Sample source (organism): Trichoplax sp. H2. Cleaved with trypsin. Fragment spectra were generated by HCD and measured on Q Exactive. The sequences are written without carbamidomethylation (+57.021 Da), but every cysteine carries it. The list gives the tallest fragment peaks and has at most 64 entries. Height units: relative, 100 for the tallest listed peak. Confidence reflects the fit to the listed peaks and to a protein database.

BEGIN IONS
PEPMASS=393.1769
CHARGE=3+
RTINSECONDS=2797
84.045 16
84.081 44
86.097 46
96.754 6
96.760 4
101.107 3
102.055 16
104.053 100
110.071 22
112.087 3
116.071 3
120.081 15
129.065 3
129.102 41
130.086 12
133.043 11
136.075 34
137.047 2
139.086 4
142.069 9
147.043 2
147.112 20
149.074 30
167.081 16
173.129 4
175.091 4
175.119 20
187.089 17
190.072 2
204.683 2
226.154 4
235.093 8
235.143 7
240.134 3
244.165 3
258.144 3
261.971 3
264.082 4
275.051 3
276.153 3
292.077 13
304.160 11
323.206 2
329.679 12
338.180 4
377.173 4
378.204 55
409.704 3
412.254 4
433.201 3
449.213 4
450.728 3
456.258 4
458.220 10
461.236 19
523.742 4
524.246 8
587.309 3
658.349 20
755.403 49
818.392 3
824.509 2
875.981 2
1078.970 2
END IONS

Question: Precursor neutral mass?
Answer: 1176.509 Da, calculated as (m/z − 1.00728) × 3.

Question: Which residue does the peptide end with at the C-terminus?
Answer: It is arginine (R).

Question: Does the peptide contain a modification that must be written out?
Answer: Nope.

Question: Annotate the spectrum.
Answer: 84.045 [immonium E-H2O], 84.081 [immonium K-NH3], 101.107 [immonium K], 102.055 [immonium E], 104.053 [immonium M], 112.087 [immonium R-NH3], 133.043 [immonium C(cam)], 175.119 [y1], 235.093 [a2], 304.160 [y2], 323.206 [internal PPK], 329.679 [y5++], 378.204 [y6++], 433.201 [y3], 449.213 [y7-H2O++], 458.220 [y7++], 523.742 [y8++], 658.349 [y5], 755.403 [y6]

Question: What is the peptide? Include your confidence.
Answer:
1. MMCPPKEER (confidence 99%)

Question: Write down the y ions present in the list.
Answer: y1, y2, y3, y5, y6, y7 and y8.

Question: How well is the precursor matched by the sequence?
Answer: By calculation the m/z is 393.1769, which means an error of -0.1 ppm.

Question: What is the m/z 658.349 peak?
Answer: Assignment for m/z 658.349: y5, i.e. the last 5 residues (PKEER), charge 1+.